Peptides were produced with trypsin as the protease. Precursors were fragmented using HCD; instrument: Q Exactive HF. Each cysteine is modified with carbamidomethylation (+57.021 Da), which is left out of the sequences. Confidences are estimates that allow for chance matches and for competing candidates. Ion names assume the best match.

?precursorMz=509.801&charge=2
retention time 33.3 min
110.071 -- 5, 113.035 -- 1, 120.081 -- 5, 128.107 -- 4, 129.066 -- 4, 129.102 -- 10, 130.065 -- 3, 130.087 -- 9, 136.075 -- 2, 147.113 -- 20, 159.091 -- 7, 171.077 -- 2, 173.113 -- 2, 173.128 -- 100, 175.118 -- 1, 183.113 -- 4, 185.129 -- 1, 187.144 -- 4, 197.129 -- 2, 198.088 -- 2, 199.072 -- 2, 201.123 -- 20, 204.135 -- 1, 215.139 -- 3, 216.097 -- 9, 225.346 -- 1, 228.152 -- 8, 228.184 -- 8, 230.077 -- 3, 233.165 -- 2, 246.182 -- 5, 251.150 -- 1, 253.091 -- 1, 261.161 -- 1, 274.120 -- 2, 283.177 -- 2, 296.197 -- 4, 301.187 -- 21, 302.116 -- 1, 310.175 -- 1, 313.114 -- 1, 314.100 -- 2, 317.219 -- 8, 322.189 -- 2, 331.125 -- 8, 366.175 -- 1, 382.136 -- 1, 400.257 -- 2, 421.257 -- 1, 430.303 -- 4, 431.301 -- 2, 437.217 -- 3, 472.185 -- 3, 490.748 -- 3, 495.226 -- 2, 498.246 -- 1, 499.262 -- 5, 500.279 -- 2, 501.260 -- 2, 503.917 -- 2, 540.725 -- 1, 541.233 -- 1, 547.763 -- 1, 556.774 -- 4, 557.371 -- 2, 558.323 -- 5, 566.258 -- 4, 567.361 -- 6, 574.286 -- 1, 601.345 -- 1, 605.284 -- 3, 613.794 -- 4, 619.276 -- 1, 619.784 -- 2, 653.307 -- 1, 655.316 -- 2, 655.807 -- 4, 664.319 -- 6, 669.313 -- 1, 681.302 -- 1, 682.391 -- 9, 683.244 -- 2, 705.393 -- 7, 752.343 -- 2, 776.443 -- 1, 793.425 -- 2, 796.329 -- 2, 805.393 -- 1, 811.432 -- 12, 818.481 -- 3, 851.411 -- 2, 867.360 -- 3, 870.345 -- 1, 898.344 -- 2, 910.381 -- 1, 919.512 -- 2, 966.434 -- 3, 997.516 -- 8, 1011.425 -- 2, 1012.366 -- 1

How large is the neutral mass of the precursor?
1017.587 Da, where the mass equals 2 times (m/z − 1.00728).

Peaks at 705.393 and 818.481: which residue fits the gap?
Delta = 113.088; match: leucine or isoleucine (L/I) (residue mass 113.084).

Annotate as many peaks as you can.
mz,ion
120.08,imm. F
129.10,y1-H2O
130.09,y1-NH3
147.11,y1
173.13,a2
183.11,b2-H2O
187.14,internal-TL-CO
197.13,internal-VP
201.12,b2
204.14,y2
215.14,internal-TL
233.17,internal-LF-CO
261.16,internal-LF
283.18,y3-H2O
296.20,b3-H2O
301.19,y3
400.26,y4
558.32,y6
705.39,y7
818.48,y8

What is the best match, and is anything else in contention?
{"VTLFSAVPGK": 0.99}
Probable co-eluting peptide: SLTNDWEDHLAVK [z=3] - y2 246.18, y3 317.22, y4 430.30, y5 567.36, y6 682.39, y7 811.43, y8 997.52